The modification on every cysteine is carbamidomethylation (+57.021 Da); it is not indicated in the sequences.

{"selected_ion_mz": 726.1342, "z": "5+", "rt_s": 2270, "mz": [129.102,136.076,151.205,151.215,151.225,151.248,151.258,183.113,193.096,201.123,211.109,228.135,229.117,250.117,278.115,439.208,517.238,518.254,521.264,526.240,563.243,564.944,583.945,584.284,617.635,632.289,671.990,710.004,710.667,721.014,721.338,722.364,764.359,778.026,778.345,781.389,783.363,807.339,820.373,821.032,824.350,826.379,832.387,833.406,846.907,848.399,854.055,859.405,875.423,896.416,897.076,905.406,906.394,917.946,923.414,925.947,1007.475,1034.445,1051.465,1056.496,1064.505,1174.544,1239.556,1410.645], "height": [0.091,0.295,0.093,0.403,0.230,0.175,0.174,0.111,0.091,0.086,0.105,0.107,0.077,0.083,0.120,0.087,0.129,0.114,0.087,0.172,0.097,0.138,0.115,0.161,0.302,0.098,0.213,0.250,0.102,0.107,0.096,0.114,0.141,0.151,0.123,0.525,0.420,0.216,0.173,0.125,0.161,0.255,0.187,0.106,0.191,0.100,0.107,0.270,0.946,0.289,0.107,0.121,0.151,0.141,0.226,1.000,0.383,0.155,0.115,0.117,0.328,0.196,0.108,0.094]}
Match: QKFMCEVQVEGYNYTGMGNSTNKKDAQSNAAR (confidence 0.90)
Modified residues: only the fixed ones
Precursor mass error: -0.1 ppm
Bond coverage: 13 of 31
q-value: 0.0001
From protein: ATP-dependent RNA helicase A (DHX9, Q08211)
Assigned peaks:
- y8, 832.387
- y15^2, 781.389
- y15^3, 521.264
- y16^2, 846.907
- y16^3, 564.944
- y17^2, 875.423
- y17^3, 583.945
- y18^2, 925.947
- y18^3, 617.635
- y19^2, 1007.475
- y19^3, 671.990
- y20^2, 1064.505
- y20^3, 710.004
- y21^3, 764.359
- y22^2, 1174.544
- y22^3, 783.363
- y23^3, 826.379
- y24^3, 859.405
- b6, 824.350
- b7, 923.414
- b8, 1051.465
- b8^2, 526.240
- b7-H2O, 905.406
- b7-NH3, 906.394
- b8-NH3, 1034.445
- b8-H2O^2, 517.238
- internal-EV-CO, 201.123
- internal-EV-H2O, 211.109
- internal-VQ, 228.135
- internal-EV, 229.117
- internal-YN, 278.115
- imm Y, 136.076
- y17^3 isotope, 584.284

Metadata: The analysed material came from Homo sapiens. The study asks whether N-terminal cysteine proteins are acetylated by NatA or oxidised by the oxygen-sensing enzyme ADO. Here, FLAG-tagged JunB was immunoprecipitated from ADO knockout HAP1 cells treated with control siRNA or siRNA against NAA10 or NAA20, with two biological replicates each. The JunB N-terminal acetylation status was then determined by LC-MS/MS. Recorded for this sample: strain: HAP1; material: cells; genotype: ADO knockout, transfected with JUNB-FLAG plasmid; health: chronic myelogenous leukemia derived cell line; treatment: non-targeting control siRNA; dose: 25 nM siRNA; medium: IMDM; extract: JUNB-FLAG immunoprecipitation (Flag-Trap), Arg-C digest. Fragmentation by HCD; spectra measured on Orbitrap Eclipse.